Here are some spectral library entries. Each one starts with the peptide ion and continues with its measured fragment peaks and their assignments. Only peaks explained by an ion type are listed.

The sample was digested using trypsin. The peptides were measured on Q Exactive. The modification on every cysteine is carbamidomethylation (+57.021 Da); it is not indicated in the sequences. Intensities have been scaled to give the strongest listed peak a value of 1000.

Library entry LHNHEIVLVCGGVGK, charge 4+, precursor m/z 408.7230
```
129.102 <396> <y1-H2O>
130.086 <121> <y1-NH3>
133.043 <151> <imm. C(cam)>
147.113 <239> <y1>
186.124 <111> <y2-H2O>
204.134 <396> <y2>
252.110 <84> <int. HN>
275.081 <124> <int. CGG>
303.202 <96> <y3>
360.224 <148> <y4>
417.246 <298> <y5>
577.276 <155> <y6>
603.299 <69> <a5>
631.295 <624> <b5>
716.383 <248> <a6>
744.379 <834> <b6>
815.455 <230> <a7>
843.448 <1000> <b7>
956.532 <284> <b8>
```
Est. probability: 99%

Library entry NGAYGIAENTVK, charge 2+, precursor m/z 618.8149
```
86.095 <560> <imm. L/I>
129.103 <228> <y1-H2O>
130.086 <85> <y1-NH3>
136.076 <678> <imm. Y>
144.077 <108> <a2>
147.113 <120> <y1>
172.072 <600> <b2>
215.114 <140> <a3>
225.098 <74> <b3-H2O>
226.082 <265> <b3-NH3>
243.109 <823> <b3>
347.229 <87> <y3>
416.179 <122> <int. AENT>
461.272 <255> <y4>
590.314 <121> <y5>
661.351 <835> <y6>
774.436 <171> <y7>
831.461 <1000> <y8>
976.510 <81> <y9-H2O>
994.520 <862> <y9>
```
Est. probability: 99%